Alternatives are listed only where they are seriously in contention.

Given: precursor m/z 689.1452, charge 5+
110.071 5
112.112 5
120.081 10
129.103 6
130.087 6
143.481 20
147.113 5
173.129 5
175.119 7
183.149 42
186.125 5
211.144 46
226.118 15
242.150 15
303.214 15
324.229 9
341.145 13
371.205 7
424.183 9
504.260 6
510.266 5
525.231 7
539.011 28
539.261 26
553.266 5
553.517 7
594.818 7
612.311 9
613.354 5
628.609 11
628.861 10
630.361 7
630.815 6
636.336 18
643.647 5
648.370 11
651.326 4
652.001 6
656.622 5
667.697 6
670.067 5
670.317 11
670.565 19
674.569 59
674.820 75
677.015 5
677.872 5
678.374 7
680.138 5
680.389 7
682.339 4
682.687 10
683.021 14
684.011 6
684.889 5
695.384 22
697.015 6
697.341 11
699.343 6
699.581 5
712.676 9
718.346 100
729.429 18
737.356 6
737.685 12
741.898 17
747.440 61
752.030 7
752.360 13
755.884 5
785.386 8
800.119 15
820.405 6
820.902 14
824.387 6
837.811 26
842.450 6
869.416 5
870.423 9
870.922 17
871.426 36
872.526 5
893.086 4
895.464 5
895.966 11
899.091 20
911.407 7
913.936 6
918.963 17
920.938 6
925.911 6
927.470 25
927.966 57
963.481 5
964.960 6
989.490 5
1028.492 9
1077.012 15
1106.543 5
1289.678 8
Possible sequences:
#1 K(cam)TIFTVPQDTTPGATSNDLHHLVSVM(ox)C(cam)DKR (about even)
#2 (cam)-KTIFTVPQDTTPGATSNDLHHLVSVM(ox)C(cam)DKR (less likely)
Too few site-determining ions to place the modification firmly.
From protein: Condensin complex subunit 1 (dpy-28, Q9U2M1); Location: 1084-1113; Taxon: Caenorhabditis elegans; Precursor neutral mass: 3440.690 Da
Assigned peaks (top candidate):
y19+++ 718.346
b6+ 747.440
y24+++ 899.091
b11-H2O++ 636.336
b6-H2O+ 729.429
y14++ 13C 870.922
internal PGA 226.118
y2+ 303.214
y19++ 1077.012
y20+++ 13C 752.360
internal PQD 341.145
b5+ 648.370
immonium F 120.081
y14++ 870.423
y18++ 1028.492
b11+ 1289.678
b5-H2O+ 630.361
y1+ 175.119
b10++ 594.818
y20+++ 752.030
y7+ 911.407
y11++ 699.343
y10++ 630.815
y15++ 913.936
y12+++ 504.260
y12++ 755.884
immonium H 110.071
y9-NH3+ 1106.543

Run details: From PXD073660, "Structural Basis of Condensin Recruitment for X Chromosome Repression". Organism of origin: Caenorhabditis elegans. The study asks how the C. elegans dosage compensation condensin IDC is recruited to the X chromosomes and identifies SDC-3 as an adaptor binding the DPY-27 elbow. Purified recombinant condensin IDC subcomplexes and SDC-3 fragments were cross-linked with BS3 and analysed by cross-linking mass spectrometry to support cryo-EM structural modelling. The sample: treatment: BS3 cross-linking; dose: 0.5 mM BS3; extract: in-gel trypsin digest of cross-linked bands. Enzyme: trypsin. Spectra were acquired on Orbitrap Ascend.